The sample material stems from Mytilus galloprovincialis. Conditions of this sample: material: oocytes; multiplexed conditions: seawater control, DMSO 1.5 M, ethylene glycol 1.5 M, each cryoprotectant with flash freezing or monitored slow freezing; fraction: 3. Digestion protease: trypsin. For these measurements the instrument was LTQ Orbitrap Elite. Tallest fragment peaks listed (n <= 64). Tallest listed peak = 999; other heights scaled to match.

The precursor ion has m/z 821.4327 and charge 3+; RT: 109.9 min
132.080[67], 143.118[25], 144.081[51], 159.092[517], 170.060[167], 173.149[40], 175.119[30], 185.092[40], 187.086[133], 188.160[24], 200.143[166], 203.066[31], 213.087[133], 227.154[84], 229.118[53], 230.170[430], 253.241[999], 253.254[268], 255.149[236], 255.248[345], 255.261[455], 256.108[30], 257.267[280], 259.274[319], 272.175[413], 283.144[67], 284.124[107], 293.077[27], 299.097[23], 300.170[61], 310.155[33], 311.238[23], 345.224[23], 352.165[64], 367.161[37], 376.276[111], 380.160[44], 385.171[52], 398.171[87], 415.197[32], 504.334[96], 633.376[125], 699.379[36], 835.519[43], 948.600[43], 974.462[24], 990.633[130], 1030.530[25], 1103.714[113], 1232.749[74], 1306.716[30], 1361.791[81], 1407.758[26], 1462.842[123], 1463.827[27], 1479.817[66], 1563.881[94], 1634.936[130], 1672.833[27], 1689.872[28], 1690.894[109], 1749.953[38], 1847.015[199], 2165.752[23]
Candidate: WLDSNPDATTEELK(tmt)EQK(tmt) - 0.99
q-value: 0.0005; Source protein: Endoplasmic reticulum chaperone BIP (MGAL_10B043700, A0A8B6DZ82); Protein positions: 654-670; Organism: Mytilus galloprovincialis; Neutral mass: 2461.276 Da; Residues whose order the peaks leave open: W1-L2, S4-N5
Assigned peaks:
- imm W, 159.092
- tag ion, 230.170
- a2, 272.175
- int(PDA), 284.124
- b2, 300.170
- y1, 376.276
- int(PDAT), 385.171
- b3, 415.197
- y2, 504.334
- y3, 633.376
- y4, 990.633
- y5, 1103.714
- y6, 1232.749
- y7, 1361.791
- y8, 1462.842
- y9, 1563.881
- y10, 1634.936
- y11, 1749.953
- y12, 1847.015